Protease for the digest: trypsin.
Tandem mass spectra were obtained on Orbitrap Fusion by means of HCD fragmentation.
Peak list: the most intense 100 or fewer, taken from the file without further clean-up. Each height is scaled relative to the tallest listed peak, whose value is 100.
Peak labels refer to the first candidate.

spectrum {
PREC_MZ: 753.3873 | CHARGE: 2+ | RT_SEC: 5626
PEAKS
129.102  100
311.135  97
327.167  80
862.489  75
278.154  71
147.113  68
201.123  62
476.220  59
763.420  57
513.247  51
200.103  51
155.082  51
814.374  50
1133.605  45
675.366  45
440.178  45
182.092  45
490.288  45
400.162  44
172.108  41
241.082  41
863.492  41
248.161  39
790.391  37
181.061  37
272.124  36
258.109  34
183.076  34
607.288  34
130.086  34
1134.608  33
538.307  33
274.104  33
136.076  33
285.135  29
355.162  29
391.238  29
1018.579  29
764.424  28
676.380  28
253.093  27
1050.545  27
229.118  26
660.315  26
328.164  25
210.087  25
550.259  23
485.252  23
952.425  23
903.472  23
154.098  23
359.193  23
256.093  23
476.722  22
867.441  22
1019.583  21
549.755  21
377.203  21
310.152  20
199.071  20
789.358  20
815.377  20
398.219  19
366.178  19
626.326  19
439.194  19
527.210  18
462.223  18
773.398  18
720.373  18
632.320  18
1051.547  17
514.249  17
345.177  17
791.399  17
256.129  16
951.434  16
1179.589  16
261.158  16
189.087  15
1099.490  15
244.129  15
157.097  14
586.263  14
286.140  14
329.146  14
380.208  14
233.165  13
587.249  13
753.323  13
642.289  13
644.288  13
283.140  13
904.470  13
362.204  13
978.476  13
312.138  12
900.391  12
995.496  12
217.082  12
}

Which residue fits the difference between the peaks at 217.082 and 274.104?
The distance between the peaks is 57.022, which fits the residue mass of glycine (G), 57.021.

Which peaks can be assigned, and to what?
147.113 y1+ +K, 248.161 y2+ +T, 377.203 y3+ +E, 490.288 y4+ +L, 763.420 y7+ +SSV, 862.489 y8+ +V, 1018.579 y10+ +GV, 1133.605 y11+ +D, 217.082 b2+ +ES, 274.104 b3+ +G, 644.288 b7+, 129.102 y1-H2O+, 130.086 y1-NH3+, 359.193 y3-H2O+, 199.071 b2-H2O+, 256.093 b3-H2O+, 355.162 b4-H2O+, 527.210 b6-H2O+, 189.087 a2+, 244.129 internal SGV, 272.124 internal GVD, 329.146 internal GVDG, 764.424 y7+ 13C, 863.492 y8+ 13C, 1019.583 y10+ 13C, 1134.608 y11+ 13C

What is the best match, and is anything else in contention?
ESGVDGVVSSVLETK
Chance of being right: 99%
Probably mixed in: QAQEFIDHFIMK (2+, m/z 753.88): 200.103 b2+, 278.154 y2+, 328.164 b3+, 391.238 y3+, 538.307 y4+, 675.366 y5+, 790.391 y6+, 903.472 y7+, 1050.545 y8+, 1179.589 y9+